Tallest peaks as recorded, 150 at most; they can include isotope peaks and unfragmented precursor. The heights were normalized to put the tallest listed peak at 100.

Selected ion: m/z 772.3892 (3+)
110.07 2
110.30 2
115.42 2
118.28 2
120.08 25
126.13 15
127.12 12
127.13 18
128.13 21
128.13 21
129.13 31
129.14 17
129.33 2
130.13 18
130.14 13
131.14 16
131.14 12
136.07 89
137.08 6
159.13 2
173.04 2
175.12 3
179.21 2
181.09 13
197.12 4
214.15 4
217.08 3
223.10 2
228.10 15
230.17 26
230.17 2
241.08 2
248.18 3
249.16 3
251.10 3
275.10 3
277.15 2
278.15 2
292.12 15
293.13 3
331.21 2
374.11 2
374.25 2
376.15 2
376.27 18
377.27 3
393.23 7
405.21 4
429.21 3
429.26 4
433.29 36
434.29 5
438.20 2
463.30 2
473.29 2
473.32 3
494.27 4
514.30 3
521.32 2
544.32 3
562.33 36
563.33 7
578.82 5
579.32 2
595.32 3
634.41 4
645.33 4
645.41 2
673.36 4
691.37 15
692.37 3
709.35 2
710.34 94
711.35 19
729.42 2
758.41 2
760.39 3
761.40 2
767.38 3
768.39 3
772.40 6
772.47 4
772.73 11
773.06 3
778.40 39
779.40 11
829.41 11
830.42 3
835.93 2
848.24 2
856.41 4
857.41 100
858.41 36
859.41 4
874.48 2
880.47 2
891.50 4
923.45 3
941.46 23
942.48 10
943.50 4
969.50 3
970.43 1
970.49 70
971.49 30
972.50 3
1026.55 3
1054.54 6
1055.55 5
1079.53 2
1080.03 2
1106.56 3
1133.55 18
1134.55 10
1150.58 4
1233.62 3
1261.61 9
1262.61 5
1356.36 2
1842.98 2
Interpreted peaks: y1 (376.27), y2 (433.29), y3 (562.33), y4 (691.37), y5 (778.40), y6 (941.46), y7 (1054.54), b1 (393.23), b2 (494.27), b3 (595.32), b4 (710.34), b5 (857.41), b6 (970.49), b7 (1133.55), b8 (1261.61), y3-H2O (544.32), y4-H2O (673.36), y5-H2O (760.39), y6-H2O (923.45), a5 (829.41), a8 (1233.62), int. TD (217.08), int. YS-CO (223.10), int. IY-CO (249.16), int. YS (251.10), int. IY (277.15), int. YQ (292.12), int. IYQ (405.21), F immonium (120.08), Y immonium (136.07), cleaved tag (230.17), reporter ion (126.13), reporter ion (127.12), reporter ion (127.13), reporter ion (128.13), reporter ion (128.13), reporter ion (129.13), reporter ion (129.14), reporter ion (130.13), reporter ion (130.14), reporter ion (131.14), reporter ion (131.14), Y immonium+i (137.08), int. YQ+i (293.13), y1+i (377.27), y2+i (434.29), y3+i (563.33), y4+i (692.37), b4+i (711.35), y5-H2O+i (761.40), y5+i (779.40), a5+i (830.42), b5+i (858.41), b5+2i (859.41), b6+i (971.49), b6+2i (972.50), y7+i (1055.55), b7+i (1134.55), b8+i (1262.61)
Top candidate: (+229.16)-YTTDFIYQLYSEEGK(+229.16) (prob. 99%)
Formula: C102[13C]8H161N19[15N]2O33; Monoisotopic mass: 2314.1775 Da; Intensity explained: 84%; Cleavages seen: 14 of 14; From protein: ATP-dependent 6-phosphofructokinase, platelet type (Pfkp, Q9WUA3); Organism: Mus musculus; Residues whose order the peaks leave open: none

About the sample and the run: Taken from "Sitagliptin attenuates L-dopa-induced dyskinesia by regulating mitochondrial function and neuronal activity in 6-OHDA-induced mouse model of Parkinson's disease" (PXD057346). Organism: Mus musculus. The sample: run type: fraction series; material: striatum; mixed conditions: vehicle + L-dopa and sitagliptin + L-dopa; fraction: fraction 03. Digestion enzyme: trypsin. Fragmentation was carried out by HCD, with Orbitrap Exploris 240 as the instrument.